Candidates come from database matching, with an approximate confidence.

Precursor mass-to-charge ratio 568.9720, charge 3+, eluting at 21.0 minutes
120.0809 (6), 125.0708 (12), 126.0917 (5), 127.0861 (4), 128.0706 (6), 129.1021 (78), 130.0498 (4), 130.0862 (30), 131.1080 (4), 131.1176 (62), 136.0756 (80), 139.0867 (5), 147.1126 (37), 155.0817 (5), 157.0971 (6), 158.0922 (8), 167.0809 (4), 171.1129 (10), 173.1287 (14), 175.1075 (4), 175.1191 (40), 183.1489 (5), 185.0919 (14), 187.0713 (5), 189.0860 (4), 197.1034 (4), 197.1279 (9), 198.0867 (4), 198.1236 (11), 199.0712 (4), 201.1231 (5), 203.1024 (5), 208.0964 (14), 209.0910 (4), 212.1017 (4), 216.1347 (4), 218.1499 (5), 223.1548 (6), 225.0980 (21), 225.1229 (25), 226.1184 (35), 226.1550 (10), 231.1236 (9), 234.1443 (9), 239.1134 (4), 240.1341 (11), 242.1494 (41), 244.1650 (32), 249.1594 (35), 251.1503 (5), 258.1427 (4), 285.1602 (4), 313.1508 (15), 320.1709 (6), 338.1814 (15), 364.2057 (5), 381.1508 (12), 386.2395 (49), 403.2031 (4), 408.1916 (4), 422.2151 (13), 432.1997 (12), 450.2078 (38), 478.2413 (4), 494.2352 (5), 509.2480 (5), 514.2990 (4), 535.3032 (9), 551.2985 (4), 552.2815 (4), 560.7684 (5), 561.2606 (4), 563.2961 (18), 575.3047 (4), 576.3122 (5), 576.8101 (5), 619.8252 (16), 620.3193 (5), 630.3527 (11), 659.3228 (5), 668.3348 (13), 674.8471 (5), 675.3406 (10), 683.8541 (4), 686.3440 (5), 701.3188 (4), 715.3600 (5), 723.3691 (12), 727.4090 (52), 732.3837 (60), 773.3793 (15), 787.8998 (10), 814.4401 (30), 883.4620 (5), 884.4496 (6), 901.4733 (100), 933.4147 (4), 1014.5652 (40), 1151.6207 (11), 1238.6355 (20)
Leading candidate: IQPQSHISSPPRTEK (confident)
Modifications: none | Molecular formula: C73H121N23O24 | Theoretical neutral mass: 1703.8955 Da | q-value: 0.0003 | Measured neutral mass: 1703.894 Da | Order not fixed by the main ion series: I1-Q2, P11-E14
Marked peaks: 129.1021 (y1-H2O), 130.0862 (y1-NH3), 147.1126 (y1), 225.1229 (b2-NH3), 242.1494 (b2), 258.1427 (y2-H2O), 313.1508 (PQS internal), 320.1709 (SHI-H2O internal), 338.1814 (SHI internal), 364.2057 (y6++), 450.2078 (PQSH internal), 563.2961 (precursor-NH3+++), 576.3122 (y10++), 576.8101 (y10++ M+1), 619.8252 (y11++), 630.3527 (y5), 674.8471 (y12-H2O++), 675.3406 (y12-NH3++), 683.8541 (y12++), 723.3691 (y13-H2O++), 727.4090 (y6), 732.3837 (y13++), 787.8998 (y14-NH3++), 814.4401 (y7), 883.4620 (y8-H2O), 884.4496 (y8-NH3), 901.4733 (y8), 1014.5652 (y9), 1151.6207 (y10), 1238.6355 (y11)

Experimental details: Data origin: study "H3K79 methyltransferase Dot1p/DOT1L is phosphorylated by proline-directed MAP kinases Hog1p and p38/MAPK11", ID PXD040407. Derived from Saccharomyces cerevisiae. Sample conditions: material: purified Dot1p protein (gel band). The enzyme used for digestion was trypsin. Mass spectrometer: Q Exactive HF.